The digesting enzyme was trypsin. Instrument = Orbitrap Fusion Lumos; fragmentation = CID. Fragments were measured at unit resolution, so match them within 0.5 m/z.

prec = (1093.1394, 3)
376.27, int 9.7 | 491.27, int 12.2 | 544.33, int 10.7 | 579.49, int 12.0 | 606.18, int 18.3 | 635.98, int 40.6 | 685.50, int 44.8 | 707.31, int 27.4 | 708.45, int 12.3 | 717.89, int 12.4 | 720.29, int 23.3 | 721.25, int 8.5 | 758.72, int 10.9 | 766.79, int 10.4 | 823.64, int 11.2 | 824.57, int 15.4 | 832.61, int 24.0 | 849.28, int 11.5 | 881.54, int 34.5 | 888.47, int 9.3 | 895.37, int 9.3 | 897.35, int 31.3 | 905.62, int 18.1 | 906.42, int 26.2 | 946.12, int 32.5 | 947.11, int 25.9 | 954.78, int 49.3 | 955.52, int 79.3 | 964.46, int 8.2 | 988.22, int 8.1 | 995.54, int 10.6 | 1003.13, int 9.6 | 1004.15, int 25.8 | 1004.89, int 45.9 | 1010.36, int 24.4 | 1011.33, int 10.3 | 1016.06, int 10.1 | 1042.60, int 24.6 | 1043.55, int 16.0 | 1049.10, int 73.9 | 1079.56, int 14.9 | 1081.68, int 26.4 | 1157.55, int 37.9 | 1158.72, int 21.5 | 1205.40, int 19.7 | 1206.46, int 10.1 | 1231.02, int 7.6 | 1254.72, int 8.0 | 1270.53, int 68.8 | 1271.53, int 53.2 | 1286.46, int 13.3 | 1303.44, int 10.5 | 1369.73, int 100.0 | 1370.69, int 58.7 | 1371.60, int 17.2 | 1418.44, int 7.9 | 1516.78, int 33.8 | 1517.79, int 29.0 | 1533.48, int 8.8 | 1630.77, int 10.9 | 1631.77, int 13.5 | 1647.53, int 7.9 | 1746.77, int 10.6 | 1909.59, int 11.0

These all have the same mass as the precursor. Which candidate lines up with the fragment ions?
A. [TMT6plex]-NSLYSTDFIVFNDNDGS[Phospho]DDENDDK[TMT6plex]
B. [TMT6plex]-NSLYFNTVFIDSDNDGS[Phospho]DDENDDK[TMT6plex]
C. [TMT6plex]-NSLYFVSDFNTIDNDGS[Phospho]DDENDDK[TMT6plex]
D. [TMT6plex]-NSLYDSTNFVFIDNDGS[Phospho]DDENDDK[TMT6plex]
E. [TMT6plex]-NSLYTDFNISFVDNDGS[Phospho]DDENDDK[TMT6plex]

Final answer: A, [TMT6plex]-NSLYSTDFIVFNDNDGS[Phospho]DDENDDK[TMT6plex]. Matched b and y ions: 25 for A, 16 for B, 18 for C, 22 for D and 18 for E.

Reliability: high
Annotated peaks: y1 = 376.27, y2 = 491.27, b3 = 544.33, y3 = 606.18, b9 2+ = 635.98, b10 2+ = 685.50, b4 = 707.31, b4 M+1 = 708.45, y11-H3PO4 2+ = 717.89, y4 = 720.29, y4 M+1 = 721.25, y11 2+ = 766.79, y12 2+ = 824.57, y5 = 849.28, y13 2+ = 881.54, b6 = 895.37, y14 2+ = 954.78, y6 = 964.46, b15 2+ = 988.22, y15-H2O 2+ = 995.54, y15 2+ = 1004.15, b7 = 1010.36, b7 M+1 = 1011.33, y7 = 1079.56, b8 or b18 2+ = 1157.55, y9-H3PO4 = 1205.40, y9-H3PO4 M+1 = 1206.46, b20-H3PO4 2+ = 1231.02, b9 = 1270.53, b9 M+1 = 1271.53, y20 2+ or y9-NH3 = 1286.46, y9 = 1303.44, b10 = 1369.73, b10 M+1 = 1370.69, y10 = 1418.44, b11 = 1516.78, b11 M+1 = 1517.79, b12 = 1630.77, b12 M+1 = 1631.77, y12 = 1647.53